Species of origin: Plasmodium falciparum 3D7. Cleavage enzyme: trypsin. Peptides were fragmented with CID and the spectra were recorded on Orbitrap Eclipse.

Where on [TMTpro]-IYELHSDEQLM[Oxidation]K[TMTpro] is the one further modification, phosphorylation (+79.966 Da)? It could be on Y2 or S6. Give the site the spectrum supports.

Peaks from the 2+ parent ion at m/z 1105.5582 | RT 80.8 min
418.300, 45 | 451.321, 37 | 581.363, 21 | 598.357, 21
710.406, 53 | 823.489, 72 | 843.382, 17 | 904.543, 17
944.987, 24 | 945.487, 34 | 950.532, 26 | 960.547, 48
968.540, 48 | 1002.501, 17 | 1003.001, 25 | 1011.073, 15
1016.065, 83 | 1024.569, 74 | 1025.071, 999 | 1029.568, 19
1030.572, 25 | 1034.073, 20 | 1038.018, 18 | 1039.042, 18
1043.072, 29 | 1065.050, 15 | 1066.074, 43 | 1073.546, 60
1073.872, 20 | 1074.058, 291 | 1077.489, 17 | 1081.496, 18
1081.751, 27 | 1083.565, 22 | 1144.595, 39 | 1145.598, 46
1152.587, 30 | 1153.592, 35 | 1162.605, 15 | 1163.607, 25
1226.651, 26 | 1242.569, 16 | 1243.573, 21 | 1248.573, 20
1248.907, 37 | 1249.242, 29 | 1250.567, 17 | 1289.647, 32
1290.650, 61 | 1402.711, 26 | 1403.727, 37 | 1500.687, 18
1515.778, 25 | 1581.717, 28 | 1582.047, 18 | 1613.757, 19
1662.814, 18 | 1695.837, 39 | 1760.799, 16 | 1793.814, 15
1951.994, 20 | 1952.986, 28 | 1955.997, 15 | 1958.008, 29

Supporting ion data: b(3) at 710.406, b(4) at 823.489 and b(5) at 960.547. Fit: S6, not Y2. Result: site S6, [TMTpro]-IYELHS[Phospho]DEQLM[Oxidation]K[TMTpro].

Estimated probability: 99%
Peaks accounted for: b(1) at 418.300 | y(1) at 451.321 | b(2) at 581.363 | y(2) at 598.357 | b(3) at 710.406 | b(4) at 823.489 | y(5)-CH4SO at 904.543 | y(5)-H2O at 950.532 | b(5) at 960.547 | y(5) at 968.540 | b(6)-H3PO4 at 1029.568 | y(6) at 1083.565 | b(7)-H3PO4 at 1144.595 | b(7)-H3PO4 M+1 at 1145.598 | y(7)-H3PO4 at 1152.587 | y(7)-H3PO4 M+1 at 1153.592 | b(7) at 1242.569 | b(7) M+1 at 1243.573 | y(7) at 1250.567 | y(8)-H3PO4 at 1289.647